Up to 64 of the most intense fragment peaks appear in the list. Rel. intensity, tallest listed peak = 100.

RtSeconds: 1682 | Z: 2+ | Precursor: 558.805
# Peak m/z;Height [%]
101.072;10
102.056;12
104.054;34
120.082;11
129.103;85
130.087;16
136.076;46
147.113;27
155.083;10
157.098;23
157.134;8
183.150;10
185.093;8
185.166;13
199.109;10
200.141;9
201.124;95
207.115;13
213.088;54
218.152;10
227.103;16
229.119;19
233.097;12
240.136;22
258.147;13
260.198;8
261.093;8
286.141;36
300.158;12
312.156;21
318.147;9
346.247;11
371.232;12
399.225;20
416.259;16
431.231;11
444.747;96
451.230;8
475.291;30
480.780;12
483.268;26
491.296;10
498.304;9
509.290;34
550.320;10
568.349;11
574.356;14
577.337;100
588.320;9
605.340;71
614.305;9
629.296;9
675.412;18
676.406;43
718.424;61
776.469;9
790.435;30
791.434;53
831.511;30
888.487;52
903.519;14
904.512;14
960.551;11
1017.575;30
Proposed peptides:
1. DLPDVPGYLK (99%)
Molecular formula: C52H81N11O16
Calculated monoisotopic mass: 1115.5863 Da
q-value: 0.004
Stretches of unproven order: D1-L2, P6-Y8
Explained peaks: {"y1": 147.113, "y2": 260.198, "y5": 577.337, "y6": 676.406, "y7": 791.434, "y8": 888.487, "y8++": 444.747, "b2": 229.119, "y1-H2O": 129.103, "y1-NH3": 130.087, "a2": 201.124, "internal-PDV": 312.156, "internal-PGY": 318.147, "internal-PGYL": 431.231, "internal-PDVPGY": 629.296, "Imm-Y": 136.076}

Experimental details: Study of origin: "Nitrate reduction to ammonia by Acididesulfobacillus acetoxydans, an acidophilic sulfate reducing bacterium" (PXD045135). organism=Acididesulfobacillus acetoxydans. Sample details: strain: DSM 29876; material: cells; medium: anoxic basal medium with glycerol and yeast extract; time: mid-exponential phase; treatment: nitrate as electron acceptor (20 mM nitrate). Enzyme: trypsin. Fragmentation: HCD; instrument: Orbitrap Exploris 480.